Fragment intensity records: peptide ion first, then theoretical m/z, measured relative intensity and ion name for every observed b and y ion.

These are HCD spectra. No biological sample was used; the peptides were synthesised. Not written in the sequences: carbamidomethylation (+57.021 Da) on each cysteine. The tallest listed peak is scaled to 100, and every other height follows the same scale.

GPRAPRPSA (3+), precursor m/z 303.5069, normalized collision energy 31
#1 155.081 <15> b2
#2 156.095 <21> b3 2+
#3 177.087 <17> y2
#4 240.140 <11> b5 2+
#5 274.140 <20> y3
#6 311.183 <67> b3
#7 318.190 <100> b6 2+
#8 366.717 <19> b7 2+
#9 377.720 <13> y7 2+
#10 382.220 <46> b4
#11 426.246 <13> y8 2+
#12 430.241 <19> y4
#13 479.272 <8> b5
#14 527.294 <31> y5
#15 598.331 <9> y6

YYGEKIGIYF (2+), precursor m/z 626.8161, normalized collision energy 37
#1 166.086 <100> y1
#2 327.134 <36> b2
#3 329.150 <81> y2
#4 384.155 <22> b3
#5 499.255 <2> y4
#6 513.198 <15> b4
#7 612.339 <6> y5
#8 641.293 <14> b5
#9 740.434 <16> y6
#10 754.377 <17> b6
#11 811.398 <49> b7
#12 924.483 <29> b8
#13 926.498 <29> y8
#14 1089.562 <6> y9

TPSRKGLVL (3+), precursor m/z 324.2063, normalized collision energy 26
#1 132.102 <71> y1
#2 199.108 <6> b2
#3 231.170 <9> y2
#4 314.182 <2> b6 2+
#5 370.724 <19> b7 2+
#6 386.756 <9> y7 2+
#7 420.259 <17> b8 2+
#8 435.282 <100> y8 2+
#9 442.241 <1> b4
#10 529.371 <1> y5
#11 570.336 <2> b5
#12 627.357 <3> b6
#13 685.472 <1> y6
#14 740.441 <10> b7
#15 772.504 <4> y7

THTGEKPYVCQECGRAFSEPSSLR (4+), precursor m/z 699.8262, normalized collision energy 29
#1 239.114 <100> b2
#2 340.162 <10> b3
#3 507.256 <7> b9 2+
#4 559.320 <25> y5
#5 587.271 <6> b10 2+
#6 603.815 <6> y11 2+
#7 654.321 <8> b6
#8 683.830 <18> y12 2+
#9 714.995 <9> y18 3+
#10 715.822 <5> b12 2+
#11 748.352 <18> y13 2+
#12 757.693 <10> y19 3+
#13 775.394 <11> y7
#14 812.381 <22> y14 2+
#15 819.714 <20> y21 3+
#16 853.397 <86> y22 3+
#17 892.396 <53> y15 2+
#18 914.437 <5> b8
#19 941.930 <31> y16 2+
#20 993.500 <6> y9
#21 1023.462 <8> y17 2+
#22 1071.988 <66> y18 2+